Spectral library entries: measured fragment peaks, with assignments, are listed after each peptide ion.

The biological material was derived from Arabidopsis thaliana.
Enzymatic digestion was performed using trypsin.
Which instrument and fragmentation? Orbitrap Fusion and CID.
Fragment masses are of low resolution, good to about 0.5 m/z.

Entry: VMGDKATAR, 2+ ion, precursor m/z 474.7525
(718.43 | 1.000) <y7+>
(425.25 | 0.709) <y8++>
(457.13 | 0.586)
(359.69 | 0.457) <y7++>
(425.81 | 0.403)
(418.30 | 0.262) <y4+>
(719.44 | 0.246) <y7+ 13C>
(203.16 | 0.245) <a2+>
(360.20 | 0.223)
(456.39 | 0.208)
(546.39 | 0.206) <y5+>
(465.78 | 0.197) <p-H2O++>
(155.05 | 0.181)
(455.92 | 0.172)
(438.92 | 0.144)
(347.17 | 0.132) <y3+>
(175.04 | 0.112) <y1+>
(231.11 | 0.104) <b2+>
(249.94 | 0.097)
(361.03 | 0.096)
(248.00 | 0.090)
(403.17 | 0.082) <b4+>
(661.42 | 0.072) <y6+>
(273.76 | 0.063)
(430.17 | 0.063)
(458.28 | 0.058)
(245.14 | 0.057)
(419.34 | 0.055) <y4+ 13C>
(359.37 | 0.050)
(453.83 | 0.046)
(701.39 | 0.045) <y7-NH3+>
(185.87 | 0.045)
(466.23 | 0.043)
(249.10 | 0.043)
(288.08 | 0.041) <b3+>
(457.81 | 0.040)
(350.83 | 0.040)
(444.24 | 0.039)
(465.29 | 0.038)
(416.24 | 0.037)
(531.17 | 0.036)
(408.16 | 0.035)
(774.44 | 0.034) <b8+>
(439.36 | 0.034)
(250.25 | 0.034)
(584.67 | 0.032)
(264.88 | 0.031)
(207.88 | 0.031)
(358.47 | 0.031)
(417.87 | 0.031)
(546.94 | 0.030)
(246.13 | 0.030)
(437.78 | 0.029)
(602.29 | 0.028) <b6+>
(775.38 | 0.027)
(404.14 | 0.027) <b4+ 13C>
(440.40 | 0.027)
(258.00 | 0.027)
(289.84 | 0.026)
(283.24 | 0.026)
(204.15 | 0.026)
(301.27 | 0.026)
(410.57 | 0.026)
(331.32 | 0.025)
Confidence: 0.99

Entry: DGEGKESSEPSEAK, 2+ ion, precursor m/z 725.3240
(612.03 | 1.000)
(667.89 | 0.110) <y13++>
(591.15 | 0.099)
(531.33 | 0.064) <y5+>
(716.85 | 0.060)
(668.26 | 0.060)
(963.54 | 0.043) <y9+>
(716.45 | 0.043) <p-H2O++>
(574.79 | 0.037) <y11++>
(456.96 | 0.031)
(608.01 | 0.026)
(610.80 | 0.025)
(592.02 | 0.024)
(834.46 | 0.023) <y8+>
(591.59 | 0.023)
(612.66 | 0.021)
(269.12 | 0.020)
(611.38 | 0.019)
(590.65 | 0.018)
(717.32 | 0.018)
(457.40 | 0.018)
(359.27 | 0.018)
(835.38 | 0.018)
(901.31 | 0.016)
(434.16 | 0.016)
(1303.81 | 0.015)
(659.41 | 0.015)
(667.55 | 0.014)
(455.16 | 0.014)
(964.82 | 0.013)
(532.07 | 0.013)
(537.39 | 0.012)
(218.23 | 0.012) <y2+>
(590.22 | 0.012)
(1232.42 | 0.012)
(1160.87 | 0.012)
(1214.56 | 0.011) <b12-H2O+>
(594.98 | 0.011)
(747.46 | 0.010)
Confidence: 0.99